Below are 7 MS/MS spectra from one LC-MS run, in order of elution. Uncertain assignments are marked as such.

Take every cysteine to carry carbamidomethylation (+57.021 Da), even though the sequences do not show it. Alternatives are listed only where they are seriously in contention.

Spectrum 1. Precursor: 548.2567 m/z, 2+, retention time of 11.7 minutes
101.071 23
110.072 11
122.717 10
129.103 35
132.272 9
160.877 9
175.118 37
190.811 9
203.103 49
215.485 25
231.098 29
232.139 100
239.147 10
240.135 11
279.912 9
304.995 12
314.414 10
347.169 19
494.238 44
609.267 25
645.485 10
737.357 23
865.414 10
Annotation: 175.118 y1+ +R, 232.139 y2+ +G, 347.169 y3+ +D, 494.238 y4+ +F, 609.267 y5+ +D, 737.357 y6+ +K, 865.414 y7+ +Q, 231.098 b2+ +TE, 203.103 a2+, 101.071 Q immonium
Putative peptide: TEQKDFDGR
Estimated confidence: confident, 99%

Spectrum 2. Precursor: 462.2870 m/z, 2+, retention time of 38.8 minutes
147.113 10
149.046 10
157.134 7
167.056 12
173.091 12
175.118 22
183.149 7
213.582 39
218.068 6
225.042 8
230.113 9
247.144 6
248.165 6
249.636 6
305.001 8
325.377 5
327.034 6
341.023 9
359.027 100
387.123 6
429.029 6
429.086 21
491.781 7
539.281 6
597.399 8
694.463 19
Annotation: 175.118 y1+ +R, 597.399 y5+, 694.463 y6+ +P, 230.113 b2+ +TQ
Putative peptide: TQPPLVLR
Estimated confidence: fairly confident, 90%

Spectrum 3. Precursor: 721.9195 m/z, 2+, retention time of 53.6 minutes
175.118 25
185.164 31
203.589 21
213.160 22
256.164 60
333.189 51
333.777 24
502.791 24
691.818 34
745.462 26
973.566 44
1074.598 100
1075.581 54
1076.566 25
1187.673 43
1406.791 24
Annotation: 175.118 y1+ +R, 333.189 y3+ +SA, 745.462 y7+, 1074.598 y10+ +TNN, 1187.673 y11+ +L, 256.164 b3+ +VGV, 185.164 int. VL-CO, 213.160 int. VL
Putative peptide: VGVLTNNSLLVSAR
Estimated confidence: fairly confident, 90%

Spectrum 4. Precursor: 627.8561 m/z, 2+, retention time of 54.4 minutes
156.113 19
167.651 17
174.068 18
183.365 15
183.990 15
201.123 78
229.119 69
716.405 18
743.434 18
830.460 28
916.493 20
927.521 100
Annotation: 743.434 y7+, 830.460 y8+ +S, 927.521 y9+ +P, 229.119 b2+ +EV, 201.123 a2+
Putative peptide: EVVPSDAGVIIR
Estimated confidence: fairly confident, 90%

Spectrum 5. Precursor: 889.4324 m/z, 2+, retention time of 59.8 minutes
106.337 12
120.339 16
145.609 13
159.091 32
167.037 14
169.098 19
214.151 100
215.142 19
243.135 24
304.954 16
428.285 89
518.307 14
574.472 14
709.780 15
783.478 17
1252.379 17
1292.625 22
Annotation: 428.285 y4+, 783.478 y8+, 1292.625 y12+, 243.135 b2+ +LE, 215.142 a2+, 169.098 int. PA, 159.091 W immonium
Putative peptide: LEGWCDAYNAGLPALK
Estimated confidence: fairly confident, 90%

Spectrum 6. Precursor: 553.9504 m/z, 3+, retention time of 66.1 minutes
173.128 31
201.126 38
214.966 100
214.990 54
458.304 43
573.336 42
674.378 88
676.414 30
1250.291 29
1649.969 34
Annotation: 458.304 y4+, 573.336 y5+ +D, 674.378 y6+ +T
Putative peptide: LACEAADAALTDLVAR
Estimated confidence: tentative, 60%

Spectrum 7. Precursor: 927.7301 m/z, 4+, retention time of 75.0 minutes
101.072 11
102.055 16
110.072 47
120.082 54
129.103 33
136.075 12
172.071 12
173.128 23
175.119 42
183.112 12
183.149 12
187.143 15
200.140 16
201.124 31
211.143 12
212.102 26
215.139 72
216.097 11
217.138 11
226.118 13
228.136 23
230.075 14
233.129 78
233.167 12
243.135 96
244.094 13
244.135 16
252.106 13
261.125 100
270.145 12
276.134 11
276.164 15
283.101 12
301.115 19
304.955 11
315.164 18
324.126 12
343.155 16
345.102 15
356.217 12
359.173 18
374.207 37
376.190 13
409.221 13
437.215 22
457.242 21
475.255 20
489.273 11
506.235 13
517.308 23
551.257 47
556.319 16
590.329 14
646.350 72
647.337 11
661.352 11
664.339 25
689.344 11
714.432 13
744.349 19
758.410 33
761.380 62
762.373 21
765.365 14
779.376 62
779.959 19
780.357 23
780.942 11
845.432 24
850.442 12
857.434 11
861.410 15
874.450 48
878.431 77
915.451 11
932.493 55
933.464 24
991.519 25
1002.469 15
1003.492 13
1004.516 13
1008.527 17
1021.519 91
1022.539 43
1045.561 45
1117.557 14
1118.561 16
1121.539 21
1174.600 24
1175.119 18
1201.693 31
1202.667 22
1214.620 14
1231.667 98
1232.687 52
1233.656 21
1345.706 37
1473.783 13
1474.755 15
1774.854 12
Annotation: 175.119 y1+ +R, 276.164 y2+ +T, 517.308 y4+ +QL, 646.350 y5+ +E, 761.380 y6+ +D, 874.450 y7+ +L, 1021.519 y8+ +F, 1231.667 y10+ +PL, 1345.706 y11+ +N, 1473.783 y12+ +K, 1174.600 y20++, 243.135 b2+ +IE, 356.217 b3+ +L, 933.464 b9+, 315.164 y5-NH3++, 744.349 y6-NH3+, 857.434 y7-NH3+, 1004.516 y8-NH3+, 1214.620 y10-NH3+, 1117.557 y19-NH3++, 915.451 b9-H2O+, 1002.469 b10-H2O+, 215.139 a2+, 374.207 int. LPY, 475.255 int. PYIT, 489.273 int. LFLD, 689.344 int. PYITVD, 101.072 Q immonium, 102.055 E immonium, 120.082 F immonium, 136.075 Y immonium
Putative peptide: IELSSSQSTSINLPYITVDADKNPLFLDEQLTR
Estimated confidence: fairly confident, 90%

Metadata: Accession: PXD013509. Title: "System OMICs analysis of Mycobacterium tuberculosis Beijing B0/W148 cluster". Origin (species): Mycobacterium tuberculosis. Sample conditions: material: cells; medium: Middlebrook 7H9 with OADC; extract: whole-cell lysate, in-gel trypsin digest. Digestion enzyme: trypsin. Instrument of acquisition: Q Exactive.